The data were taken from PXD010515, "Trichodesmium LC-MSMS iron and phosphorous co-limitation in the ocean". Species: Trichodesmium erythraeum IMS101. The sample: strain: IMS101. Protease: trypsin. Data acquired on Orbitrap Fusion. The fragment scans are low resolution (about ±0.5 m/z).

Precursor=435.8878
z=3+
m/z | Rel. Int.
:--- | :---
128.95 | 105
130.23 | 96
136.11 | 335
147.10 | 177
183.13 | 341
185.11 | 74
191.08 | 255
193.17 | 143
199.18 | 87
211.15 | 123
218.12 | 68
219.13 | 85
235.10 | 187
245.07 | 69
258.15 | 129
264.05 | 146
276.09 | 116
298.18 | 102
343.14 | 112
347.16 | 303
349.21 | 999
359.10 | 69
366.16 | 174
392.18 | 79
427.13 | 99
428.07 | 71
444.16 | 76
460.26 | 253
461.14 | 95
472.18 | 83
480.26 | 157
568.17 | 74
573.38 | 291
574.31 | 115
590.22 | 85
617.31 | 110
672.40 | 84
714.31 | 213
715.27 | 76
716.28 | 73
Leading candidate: AFPLYPHMMAK - 99%
Formula: C62H92N14O13S2 | Error: +0.5 ppm | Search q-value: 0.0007 | Protein match: Serine hydroxymethyltransferase (glyA, Q111H1) | Species: Trichodesmium erythraeum | Order not shown by the fragments: A1-F2, P3-Y5
Identified fragments: 136.11 [immonium Y] | 147.10 [y1] | 191.08 [a2] | 218.12 [y2] | 219.13 [b2] | 298.18 [b3-H2O] | 349.21 [y3] | 480.26 [y4] | 617.31 [y5] | 714.31 [y6] | 715.27 [y6 iso1]